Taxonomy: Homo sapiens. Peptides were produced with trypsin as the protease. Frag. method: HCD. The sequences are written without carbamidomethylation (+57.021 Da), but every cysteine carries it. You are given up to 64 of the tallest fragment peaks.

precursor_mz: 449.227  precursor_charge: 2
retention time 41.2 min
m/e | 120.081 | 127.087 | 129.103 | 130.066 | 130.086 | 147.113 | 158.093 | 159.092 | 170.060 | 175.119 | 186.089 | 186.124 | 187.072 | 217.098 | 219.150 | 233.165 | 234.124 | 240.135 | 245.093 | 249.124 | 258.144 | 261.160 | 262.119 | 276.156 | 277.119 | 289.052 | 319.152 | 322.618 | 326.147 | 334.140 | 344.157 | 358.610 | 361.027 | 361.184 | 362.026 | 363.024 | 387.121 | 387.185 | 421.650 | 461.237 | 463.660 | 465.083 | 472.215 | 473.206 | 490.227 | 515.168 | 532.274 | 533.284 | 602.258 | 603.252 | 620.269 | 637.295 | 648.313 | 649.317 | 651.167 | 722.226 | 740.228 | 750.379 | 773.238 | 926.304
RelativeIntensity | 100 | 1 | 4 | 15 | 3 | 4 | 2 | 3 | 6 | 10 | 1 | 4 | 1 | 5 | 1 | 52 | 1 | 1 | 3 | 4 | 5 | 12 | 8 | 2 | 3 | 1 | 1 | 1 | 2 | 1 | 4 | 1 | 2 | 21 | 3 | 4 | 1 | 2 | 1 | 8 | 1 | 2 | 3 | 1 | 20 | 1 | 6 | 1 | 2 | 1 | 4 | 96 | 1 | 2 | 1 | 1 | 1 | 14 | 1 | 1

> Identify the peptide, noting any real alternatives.
FLFEGQ[Deamidated]R [0.99]

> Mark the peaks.
120.08 = imm F, 158.09 = y1-NH3, 175.12 = y1, 187.07 = internal EG, 233.17 = a2, 249.12 = internal FE-CO, 261.16 = b2, 277.12 = internal FE, 319.15 = y5^2, 334.14 = internal FEG, 344.16 = y3-NH3, 361.18 = y3, 472.22 = y4-H2O, 490.23 = y4, 620.27 = y5-NH3, 637.30 = y5, 750.38 = y6